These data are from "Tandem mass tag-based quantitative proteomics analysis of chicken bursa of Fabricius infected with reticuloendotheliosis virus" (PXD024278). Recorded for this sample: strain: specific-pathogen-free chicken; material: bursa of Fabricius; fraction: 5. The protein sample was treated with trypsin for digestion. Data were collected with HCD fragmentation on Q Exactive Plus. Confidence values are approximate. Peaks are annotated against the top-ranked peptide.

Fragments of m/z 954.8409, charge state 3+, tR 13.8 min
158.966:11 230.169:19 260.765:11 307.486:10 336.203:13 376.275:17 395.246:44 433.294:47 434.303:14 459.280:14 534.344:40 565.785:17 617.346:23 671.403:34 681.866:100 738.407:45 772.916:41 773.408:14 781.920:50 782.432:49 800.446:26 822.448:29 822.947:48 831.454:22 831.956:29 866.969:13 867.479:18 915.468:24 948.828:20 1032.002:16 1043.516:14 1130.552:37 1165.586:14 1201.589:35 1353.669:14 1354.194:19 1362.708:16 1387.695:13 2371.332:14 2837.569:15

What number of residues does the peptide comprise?
Length: 21 residues.

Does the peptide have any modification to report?
The answer is yes: a TMT 6/10/11-plex tag on the N-terminus, a TMT 6/10/11-plex tag on K2 and a TMT 6/10/11-plex tag on K21.

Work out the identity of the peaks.
* 376.275 = y1 +K(+229.16)
* 433.294 = y2 +G
* 534.344 = y3 +T
* 671.403 = y4 +H
* 336.203 = y4^2+
* 800.446 = y5 +E
* 915.468 = y6 +D
* 1043.516 = y7 +Q
* 1130.552 = y8 +S
* 565.785 = y8^2+
* 1201.589 = y9 +A
* 1387.695 = y11 +SV
* 395.246 = b3^2+ +(+229.16)-SK(+229.16)D
* 459.280 = b4^2+ +Q
* 617.346 = b8^2+
* 1362.708 = b9 +E
* 681.866 = b9^2+
* 738.407 = b10^2+ +I
* 781.920 = b11^2+ +S
* 831.454 = b12^2+ +V
* 866.969 = b13^2+ +A
* 782.432 = y5-H2O
* 772.916 = b11-H2O^2+
* 773.408 = b11-NH3^2+
* 822.448 = b12-H2O^2+
* 822.947 = b12-NH3^2+
* 948.828 = p-H2O^3+
* 230.169 = intact tag
* 831.956 = b12^2+ isotope

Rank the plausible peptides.
(+229.16)-SK(+229.16)DQGASTEISVASQDEHTGK(+229.16)
Confidence in the match: 99%

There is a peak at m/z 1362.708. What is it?
You are looking at b9 at m/z 1362.708, which corresponds to the first 9 residues (SKDQGASTE), charge 1+.

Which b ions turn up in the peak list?
b3, b4, b8, b9, b10, b11, b12 and b13.

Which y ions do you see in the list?
y1, y2, y3, y4, y5, y6, y7, y8, y9 and y11.

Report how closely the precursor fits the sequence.
Expected m/z 954.8398; deviation +1.2 ppm.